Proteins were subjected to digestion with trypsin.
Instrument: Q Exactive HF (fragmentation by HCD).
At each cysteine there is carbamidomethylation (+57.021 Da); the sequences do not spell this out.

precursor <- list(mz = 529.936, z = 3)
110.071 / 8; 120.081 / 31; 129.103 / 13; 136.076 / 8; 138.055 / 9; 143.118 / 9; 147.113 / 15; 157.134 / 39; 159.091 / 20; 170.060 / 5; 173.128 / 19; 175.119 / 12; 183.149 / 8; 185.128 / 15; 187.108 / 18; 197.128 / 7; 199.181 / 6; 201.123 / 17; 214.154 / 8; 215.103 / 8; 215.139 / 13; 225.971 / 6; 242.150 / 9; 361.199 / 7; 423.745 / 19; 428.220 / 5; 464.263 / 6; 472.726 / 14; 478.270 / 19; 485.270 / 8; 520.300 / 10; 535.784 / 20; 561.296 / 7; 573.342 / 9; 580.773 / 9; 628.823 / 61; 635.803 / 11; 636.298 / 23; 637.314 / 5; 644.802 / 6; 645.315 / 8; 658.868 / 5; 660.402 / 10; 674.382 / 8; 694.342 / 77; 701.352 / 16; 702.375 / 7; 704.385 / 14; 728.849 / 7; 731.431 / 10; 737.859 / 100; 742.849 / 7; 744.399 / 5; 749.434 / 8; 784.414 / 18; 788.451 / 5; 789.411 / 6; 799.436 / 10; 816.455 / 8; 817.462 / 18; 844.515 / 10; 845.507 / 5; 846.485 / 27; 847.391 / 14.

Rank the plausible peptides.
{"LSMWDRPEELVGR": 0.99}

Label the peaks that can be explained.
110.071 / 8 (?); 120.081 / 31 (?); 129.103 / 13 (?); 136.076 / 8 (?); 138.055 / 9 (?); 143.118 / 9 (?); 147.113 / 15 (?); 157.134 / 39 (?); 159.091 / 20 (imm W); 170.060 / 5 (?); 173.128 / 19 (a2); 175.119 / 12 (y1); 183.149 / 8 (?); 185.128 / 15 (?); 187.108 / 18 (?); 197.128 / 7 (?); 199.181 / 6 (?); 201.123 / 17 (b2); 214.154 / 8 (?); 215.103 / 8 (?); 215.139 / 13 (?); 225.971 / 6 (?); 242.150 / 9 (?); 361.199 / 7 (?); 423.745 / 19 (?); 428.220 / 5 (?); 464.263 / 6 (?); 472.726 / 14 (?); 478.270 / 19 (y8++); 485.270 / 8 (?); 520.300 / 10 (?); 535.784 / 20 (y9++); 561.296 / 7 (?); 573.342 / 9 (?); 580.773 / 9 (?); 628.823 / 61 (y10++); 635.803 / 11 (?); 636.298 / 23 (?); 637.314 / 5 (?); 644.802 / 6 (?); 645.315 / 8 (?); 658.868 / 5 (?); 660.402 / 10 (?); 674.382 / 8 (?); 694.342 / 77 (y11++); 701.352 / 16 (?); 702.375 / 7 (y6); 704.385 / 14 (?); 728.849 / 7 (y12-H2O++); 731.431 / 10 (?); 737.859 / 100 (y12++); 742.849 / 7 (?); 744.399 / 5 (?); 749.434 / 8 (?); 784.414 / 18 (?); 788.451 / 5 (?); 789.411 / 6 (?); 799.436 / 10 (y7); 816.455 / 8 (?); 817.462 / 18 (?); 844.515 / 10 (?); 845.507 / 5 (?); 846.485 / 27 (?); 847.391 / 14 (?).

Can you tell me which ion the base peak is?
What appears at m/z 737.859 is y12++, namely the last 12 residues (SMWDRPEELVGR), charge 2+.

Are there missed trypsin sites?
None were missed.